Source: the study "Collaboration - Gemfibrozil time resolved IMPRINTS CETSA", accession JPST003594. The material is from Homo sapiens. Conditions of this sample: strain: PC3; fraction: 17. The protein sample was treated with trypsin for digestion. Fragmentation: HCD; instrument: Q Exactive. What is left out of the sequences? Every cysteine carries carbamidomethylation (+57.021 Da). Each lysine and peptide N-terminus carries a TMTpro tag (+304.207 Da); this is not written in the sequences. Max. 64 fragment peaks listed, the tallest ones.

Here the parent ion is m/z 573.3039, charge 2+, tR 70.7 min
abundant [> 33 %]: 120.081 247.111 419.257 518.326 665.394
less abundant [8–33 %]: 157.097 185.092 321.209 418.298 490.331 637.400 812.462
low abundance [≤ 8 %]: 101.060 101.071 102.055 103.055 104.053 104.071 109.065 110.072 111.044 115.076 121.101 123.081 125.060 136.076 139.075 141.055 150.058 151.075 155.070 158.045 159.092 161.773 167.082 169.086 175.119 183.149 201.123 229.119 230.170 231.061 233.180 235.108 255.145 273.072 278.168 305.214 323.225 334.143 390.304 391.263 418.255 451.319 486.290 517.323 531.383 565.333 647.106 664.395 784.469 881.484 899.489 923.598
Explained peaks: 247.111 [y2+], 120.081 [immonium F], 518.326 [b2+], 419.257 [b1+], 665.394 [b3+], 490.331 [a2+], 637.400 [a3+], 157.097 [internal SP-CO], 185.092 [internal SP], 812.462 [b4+], 305.214 [whole tag], 784.469 [a4+], 334.143 [y3+], 391.263 [a1+], 104.053 [immonium M], 150.058 [y1+], 167.082 [internal SP-H2O], 881.484 [b5-H2O+], 235.108 [internal FS], 899.489 [b5+]
Possible sequences:
1. NVFFSPM (confidence 98%)
PTMs: only the fixed ones
Calculated mass: 1144.5912 Da
Precursor error: +1.8 ppm
Matched intensity: 73%
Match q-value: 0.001
Neutral mass: 1144.593 Da